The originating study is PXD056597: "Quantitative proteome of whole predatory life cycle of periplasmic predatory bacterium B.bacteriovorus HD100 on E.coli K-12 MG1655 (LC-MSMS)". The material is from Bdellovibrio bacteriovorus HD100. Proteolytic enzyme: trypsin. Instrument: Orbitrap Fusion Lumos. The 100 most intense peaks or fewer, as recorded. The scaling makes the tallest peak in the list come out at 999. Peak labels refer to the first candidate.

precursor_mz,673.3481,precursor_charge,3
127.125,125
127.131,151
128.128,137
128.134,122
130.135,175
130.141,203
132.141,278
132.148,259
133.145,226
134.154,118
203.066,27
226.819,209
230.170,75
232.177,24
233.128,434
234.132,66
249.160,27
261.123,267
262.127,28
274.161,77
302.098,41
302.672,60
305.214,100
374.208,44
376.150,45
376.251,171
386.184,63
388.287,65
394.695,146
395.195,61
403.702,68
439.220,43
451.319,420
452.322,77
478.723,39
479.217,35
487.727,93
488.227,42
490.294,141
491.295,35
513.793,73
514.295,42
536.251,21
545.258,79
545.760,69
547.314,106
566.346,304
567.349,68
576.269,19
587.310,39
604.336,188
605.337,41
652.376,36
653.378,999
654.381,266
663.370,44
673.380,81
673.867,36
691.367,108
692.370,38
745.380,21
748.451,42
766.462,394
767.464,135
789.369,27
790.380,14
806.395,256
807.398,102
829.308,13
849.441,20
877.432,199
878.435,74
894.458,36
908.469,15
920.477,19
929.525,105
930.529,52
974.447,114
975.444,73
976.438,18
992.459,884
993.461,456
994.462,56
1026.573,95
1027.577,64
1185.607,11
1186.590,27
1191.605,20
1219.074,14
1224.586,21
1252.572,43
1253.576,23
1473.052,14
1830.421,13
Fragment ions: 451.32 = y(1) +K[+304.2071] | 566.35 = y(2) +D | 653.38 = y(3) +S | 766.46 = y(4) +L | 929.53 = y(5) +Y | 1026.57 = y(6) +P | 513.79 = y(6) 2+ | 376.25 = b(1) +[+304.2071]-A | 490.29 = b(2) +N | 547.31 = b(3) +G | 604.34 = b(4) +G | 691.37 = b(5) +S | 806.40 = b(6) +D | 877.43 = b(7) +A | 992.46 = b(8) +D | 1252.57 = b(10) +PY | 748.45 = y(4)-H2O | 587.31 = b(4)-NH3 | 789.37 = b(6)-NH3 | 974.45 = b(8)-H2O | 663.37 = a(5) | 849.44 = a(7) | 1224.59 = a(10) | 203.07 = int(SD) | 233.13 = int(PY-CO) | 261.12 = int(PY) | 302.10 = int(DAD) | 374.21 = int(PYL) | 376.15 = int(DPY) | 576.27 = int(PYLSD) | 305.21 = cleaved tag | 127.13 = tag reporter | 127.13 = tag reporter | 128.13 = tag reporter | 128.13 = tag reporter | 130.14 = tag reporter | 130.14 = tag reporter | 132.14 = tag reporter | 132.15 = tag reporter | 133.15 = tag reporter | 134.15 = tag reporter | 234.13 = int(PY-CO) iso1 | 262.13 = int(PY) iso1 | 452.32 = y(1) iso1 | 491.30 = b(2) iso1 | 514.30 = y(6) 2+ iso1 | 567.35 = y(2) iso1 | 605.34 = b(4) iso1 | 654.38 = y(3) iso1 | 692.37 = b(5) iso1 | 767.46 = y(4) iso1 | 807.40 = b(6) iso1 | 878.44 = b(7) iso1 | 930.53 = y(5) iso1 | 975.44 = b(8)-H2O iso1 | 993.46 = b(8) iso1 | 994.46 = b(8) iso2 | 1027.58 = y(6) iso1 | 1253.58 = b(10) iso1
Assignment: [+304.2071]-ANGGSDADPYLSDK[+304.2071]
Confidence: 99%
Not ruled out: nothing close
Modifications: a TMTpro tag on the N-terminus and a TMTpro tag on K14
Calculated mass: 2017.0249 Da
Precursor mass error: -1.2 ppm
Bond coverage: 13 of 13
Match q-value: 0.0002
Protein match: Outer membrane protein beta-barrel domain-containing protein (Bd2526, Q6MK84)
Position in protein: 107-120
Organism: Bdellovibrio bacteriovorus
Stretches of unproven order: none